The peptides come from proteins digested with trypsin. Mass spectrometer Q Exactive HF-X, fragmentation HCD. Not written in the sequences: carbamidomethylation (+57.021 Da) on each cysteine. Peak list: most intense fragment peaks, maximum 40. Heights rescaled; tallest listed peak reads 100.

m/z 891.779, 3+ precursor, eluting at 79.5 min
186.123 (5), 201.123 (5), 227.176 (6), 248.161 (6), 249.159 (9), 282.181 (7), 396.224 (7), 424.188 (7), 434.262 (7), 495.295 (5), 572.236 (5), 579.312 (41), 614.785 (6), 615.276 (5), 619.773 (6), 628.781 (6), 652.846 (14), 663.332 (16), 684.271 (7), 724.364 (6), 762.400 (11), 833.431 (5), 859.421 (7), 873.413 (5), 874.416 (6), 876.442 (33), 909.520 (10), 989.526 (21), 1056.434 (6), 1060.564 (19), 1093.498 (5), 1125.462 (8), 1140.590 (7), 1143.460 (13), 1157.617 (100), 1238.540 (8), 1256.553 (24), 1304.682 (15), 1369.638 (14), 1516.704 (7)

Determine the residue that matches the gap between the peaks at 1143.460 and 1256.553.
Subtraction gives 113.093, which matches the residue mass of leucine or isoleucine (L/I) (113.084).

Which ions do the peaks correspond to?
248.161 -> y_2+ +TK | 434.262 -> y_4+ +SV | 663.332 -> y_6+ +ND | 762.400 -> y_7+ +V | 876.442 -> y_8+ +N | 989.526 -> y_9+ +I | 1060.564 -> y_10+ +A | 1157.617 -> y_11+ +P | 579.312 -> y_11++ | 1304.682 -> y_12+ +F | 652.846 -> y_12++ | 424.188 -> b_3+ +LYM(+15.99) | 684.271 -> b_5+ +ME | 1056.434 -> b_8+ +KDE | 1143.460 -> b_9+ +S | 572.236 -> b_9++ | 1256.553 -> b_10+ +L | 628.781 -> b_10++ | 1369.638 -> b_11+ +L | 1516.704 -> b_12+ +F | 859.421 -> y_8-NH3+ | 1140.590 -> y_11-NH3+ | 1125.462 -> b_9-H2O+ | 1238.540 -> b_10-H2O+ | 619.773 -> b_10-H2O++ | 249.159 -> a_2+ | 201.123 -> internal-SL | 227.176 -> internal-LL | 282.181 -> internal-PAI | 396.224 -> internal-PAIN | 495.295 -> internal-PAINV

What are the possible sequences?
LYM(+15.99)MEKDESLLFPAINVNDSVTK
Estimated confidence: 90%
Next best: LYMM(+15.99)EKDESLLFPAINVNDSVTK - 5%
Same sequence; the site is what is uncertain.

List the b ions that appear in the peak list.
b3, b5, b8, b9, b10, b11 and b12.

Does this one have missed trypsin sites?
The missed-cleavage count is 1, with no cut after K6.

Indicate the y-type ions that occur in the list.
y2, y4, y6, y7, y8, y9, y10, y11 and y12.